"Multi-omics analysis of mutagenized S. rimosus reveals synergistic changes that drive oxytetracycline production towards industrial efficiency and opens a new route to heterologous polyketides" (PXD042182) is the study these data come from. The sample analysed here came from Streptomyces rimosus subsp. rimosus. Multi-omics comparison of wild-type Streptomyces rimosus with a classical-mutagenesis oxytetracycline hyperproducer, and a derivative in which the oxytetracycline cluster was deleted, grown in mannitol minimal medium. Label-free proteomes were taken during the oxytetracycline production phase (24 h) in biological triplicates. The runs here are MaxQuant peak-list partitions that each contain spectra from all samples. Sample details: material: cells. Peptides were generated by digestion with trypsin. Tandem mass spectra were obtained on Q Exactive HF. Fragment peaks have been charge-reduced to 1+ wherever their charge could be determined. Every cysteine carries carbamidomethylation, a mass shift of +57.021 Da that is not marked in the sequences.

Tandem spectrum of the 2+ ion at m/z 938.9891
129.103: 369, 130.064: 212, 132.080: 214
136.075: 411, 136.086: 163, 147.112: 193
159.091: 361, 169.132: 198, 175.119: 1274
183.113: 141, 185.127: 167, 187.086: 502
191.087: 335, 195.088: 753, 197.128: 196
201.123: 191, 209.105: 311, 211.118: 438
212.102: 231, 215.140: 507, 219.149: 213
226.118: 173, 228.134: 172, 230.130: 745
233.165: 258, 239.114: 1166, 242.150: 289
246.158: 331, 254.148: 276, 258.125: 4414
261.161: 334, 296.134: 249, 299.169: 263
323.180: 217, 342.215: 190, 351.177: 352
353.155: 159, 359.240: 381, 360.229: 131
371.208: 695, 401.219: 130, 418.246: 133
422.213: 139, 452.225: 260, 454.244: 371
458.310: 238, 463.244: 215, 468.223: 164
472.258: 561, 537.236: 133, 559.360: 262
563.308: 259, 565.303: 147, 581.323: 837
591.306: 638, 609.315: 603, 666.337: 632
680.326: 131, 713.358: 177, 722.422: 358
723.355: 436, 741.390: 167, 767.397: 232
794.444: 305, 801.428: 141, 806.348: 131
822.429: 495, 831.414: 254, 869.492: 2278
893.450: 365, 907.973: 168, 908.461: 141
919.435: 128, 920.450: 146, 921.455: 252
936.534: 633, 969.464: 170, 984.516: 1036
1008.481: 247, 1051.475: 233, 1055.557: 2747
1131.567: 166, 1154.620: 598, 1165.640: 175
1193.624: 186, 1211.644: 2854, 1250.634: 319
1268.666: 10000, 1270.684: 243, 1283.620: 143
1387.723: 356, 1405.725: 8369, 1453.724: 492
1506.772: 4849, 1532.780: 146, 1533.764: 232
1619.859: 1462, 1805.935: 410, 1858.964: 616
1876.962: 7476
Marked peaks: 175.119 [y1], 246.158 [y2], 359.240 [y3], 458.310 [y4], 559.360 [y5], 722.422 [y6], 869.492 [y7], 984.516 [y8], 1055.557 [y9], 1154.620 [y10], 1211.644 [y11], 1268.666 [y12], 1405.725 [y13], 1506.772 [y14], 1619.859 [y15], 1805.935 [y16], 258.125 [b2], 371.208 [b3], 472.258 [b4], 609.315 [b5], 666.337 [b6], 723.355 [b7], 822.429 [b8], 1008.481 [b10], 342.215 [y3-NH3], 1193.624 [y11-H2O], 1387.723 [y13-H2O], 801.428 [y15-H2O++], 454.244 [b4-H2O], 591.306 [b5-H2O], 230.130 [a2], 581.323 [a5], 1876.962 [prec], 183.113 [internal TV-H2O], 185.127 [internal LA], 195.088 [internal HG], 197.128 [internal IT-H2O], 201.123 [internal TV], 211.118 [internal TH-CO], 215.140 [internal IT], 228.134 [internal GVA], 239.114 [internal TH], 296.134 [internal THG], 351.177 [internal HGGV], 353.155 [internal THGG], 401.219 [internal WIT], 136.075 [immonium Y], 159.091 [immonium W]
Top candidate: AWITHGGVADFYTVLAR
Probability correct: 99%
Other possibilities: -
Modified residues: none
Formula: C88H129N23O23
Theoretical neutral mass: 1875.9632 Da
Precursor mass error: +0.3 ppm
Bonds covered: 16 of 16
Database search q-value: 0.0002
Protein match: Acyl-CoA dehydrogenase (acdA1, A0ABY3YTN0)
Protein positions: 163-179
Species: Streptomyces rimosus
Neutral mass: 1875.964 Da